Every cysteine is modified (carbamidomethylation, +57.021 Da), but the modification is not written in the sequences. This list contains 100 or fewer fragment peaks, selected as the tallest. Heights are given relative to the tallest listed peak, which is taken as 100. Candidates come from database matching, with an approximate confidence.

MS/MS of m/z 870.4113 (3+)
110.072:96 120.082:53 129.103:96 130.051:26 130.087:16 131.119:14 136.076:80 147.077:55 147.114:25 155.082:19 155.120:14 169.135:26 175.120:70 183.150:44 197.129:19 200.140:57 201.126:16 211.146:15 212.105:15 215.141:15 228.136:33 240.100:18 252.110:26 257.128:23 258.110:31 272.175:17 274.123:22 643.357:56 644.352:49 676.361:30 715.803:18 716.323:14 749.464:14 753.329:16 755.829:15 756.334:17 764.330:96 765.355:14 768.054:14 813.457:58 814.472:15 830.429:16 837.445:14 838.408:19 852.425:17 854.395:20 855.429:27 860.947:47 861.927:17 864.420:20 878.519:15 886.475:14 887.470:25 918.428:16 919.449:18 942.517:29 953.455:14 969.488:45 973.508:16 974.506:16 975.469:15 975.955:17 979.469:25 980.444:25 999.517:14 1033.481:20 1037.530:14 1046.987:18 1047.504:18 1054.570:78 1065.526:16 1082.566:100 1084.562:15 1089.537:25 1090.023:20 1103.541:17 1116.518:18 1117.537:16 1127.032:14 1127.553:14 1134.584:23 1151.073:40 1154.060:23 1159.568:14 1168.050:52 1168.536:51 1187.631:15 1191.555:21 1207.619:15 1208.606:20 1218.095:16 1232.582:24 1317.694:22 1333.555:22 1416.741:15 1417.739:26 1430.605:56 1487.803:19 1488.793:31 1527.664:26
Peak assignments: no assignments
Possible peptides: no peptide assigned
Neutral mass: 2608.212 Da

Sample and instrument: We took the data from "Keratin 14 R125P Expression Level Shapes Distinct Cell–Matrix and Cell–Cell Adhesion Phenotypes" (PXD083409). This sample is of Homo sapiens origin. Sample details: material: integrin adhesion complexes from keratinocytes; time: 72 h culture; extract: DTBP-crosslinked integrin adhesion complex isolation, in-gel trypsin digestion. Proteolytic enzyme: trypsin. Measured on Q Exactive HF.